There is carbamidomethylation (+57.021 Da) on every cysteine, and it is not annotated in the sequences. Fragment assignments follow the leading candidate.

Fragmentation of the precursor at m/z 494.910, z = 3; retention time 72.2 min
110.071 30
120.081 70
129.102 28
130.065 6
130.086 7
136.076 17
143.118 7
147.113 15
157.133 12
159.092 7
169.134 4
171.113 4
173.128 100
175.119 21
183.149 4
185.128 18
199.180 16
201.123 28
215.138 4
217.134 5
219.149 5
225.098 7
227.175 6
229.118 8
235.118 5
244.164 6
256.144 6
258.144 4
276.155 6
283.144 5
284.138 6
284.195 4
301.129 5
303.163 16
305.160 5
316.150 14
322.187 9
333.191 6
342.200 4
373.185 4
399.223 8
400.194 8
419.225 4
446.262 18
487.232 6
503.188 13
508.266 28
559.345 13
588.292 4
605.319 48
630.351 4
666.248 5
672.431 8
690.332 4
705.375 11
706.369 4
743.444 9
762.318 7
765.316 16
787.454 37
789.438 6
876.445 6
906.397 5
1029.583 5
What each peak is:
mz,ion
175.119,y1 +R
322.187,y2 +F
508.266,y3 +W
605.319,y4 +P
303.163,y4^2
400.194,b3 +VYH
487.232,b4 +S
765.316,b6 +YD
305.160,y2-NH3
588.292,y4-NH3
503.188,HSYD internal
110.071,H immonium
120.081,F immonium
136.076,Y immonium
159.092,W immonium
Possible identities: {"VYHSYDLPWFR": "99%"}
Molecular formula: C73H95N17O17; Theoretical neutral mass: 1481.7092 Da; Bond coverage: 7 of 10; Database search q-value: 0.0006; Neutral mass: 1481.708 Da

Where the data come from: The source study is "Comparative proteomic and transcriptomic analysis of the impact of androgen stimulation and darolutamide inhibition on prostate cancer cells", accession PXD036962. Organism of origin: Homo sapiens. Digestion of the proteins employed trypsin. Which instrument and fragmentation? Q Exactive Plus and HCD.